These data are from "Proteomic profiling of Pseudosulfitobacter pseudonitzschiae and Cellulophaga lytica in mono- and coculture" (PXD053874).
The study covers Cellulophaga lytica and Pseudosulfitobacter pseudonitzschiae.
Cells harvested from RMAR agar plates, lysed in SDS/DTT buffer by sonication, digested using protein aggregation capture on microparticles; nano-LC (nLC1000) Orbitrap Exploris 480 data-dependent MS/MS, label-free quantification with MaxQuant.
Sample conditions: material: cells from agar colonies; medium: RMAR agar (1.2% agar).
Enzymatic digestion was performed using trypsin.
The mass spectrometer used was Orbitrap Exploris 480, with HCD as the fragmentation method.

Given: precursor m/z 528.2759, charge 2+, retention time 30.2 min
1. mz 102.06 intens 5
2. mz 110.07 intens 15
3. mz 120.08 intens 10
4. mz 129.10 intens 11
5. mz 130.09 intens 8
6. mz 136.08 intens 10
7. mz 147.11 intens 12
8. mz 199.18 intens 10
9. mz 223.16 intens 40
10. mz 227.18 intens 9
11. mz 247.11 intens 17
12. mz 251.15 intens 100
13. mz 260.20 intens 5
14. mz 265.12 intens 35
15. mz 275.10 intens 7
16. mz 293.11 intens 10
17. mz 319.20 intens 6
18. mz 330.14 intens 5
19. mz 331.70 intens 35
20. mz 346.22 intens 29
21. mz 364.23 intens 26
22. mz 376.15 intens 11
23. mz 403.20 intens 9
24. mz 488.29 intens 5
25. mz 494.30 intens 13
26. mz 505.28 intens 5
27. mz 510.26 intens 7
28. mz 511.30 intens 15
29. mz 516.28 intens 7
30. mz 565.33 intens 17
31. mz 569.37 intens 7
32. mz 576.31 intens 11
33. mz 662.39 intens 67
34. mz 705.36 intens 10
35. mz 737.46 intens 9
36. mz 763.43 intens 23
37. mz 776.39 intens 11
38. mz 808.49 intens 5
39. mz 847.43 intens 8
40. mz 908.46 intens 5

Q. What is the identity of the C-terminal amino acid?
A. That is lysine (K).

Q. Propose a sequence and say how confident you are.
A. EYTPASFLK
Estimated probability: 99%

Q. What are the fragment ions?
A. 102.06 a1, 120.08 imm F, 129.10 y1-H2O, 130.09 y1-NH3, 136.08 imm Y, 147.11 y1, 260.20 y2, 265.12 a2, 275.10 b2-H2O, 293.11 b2, 331.70 y6^2+, 376.15 b3-H2O, 403.20 internal-PASF, 494.30 y4, 516.28 internal-PASFL, 565.33 y5, 662.39 y6, 763.43 y7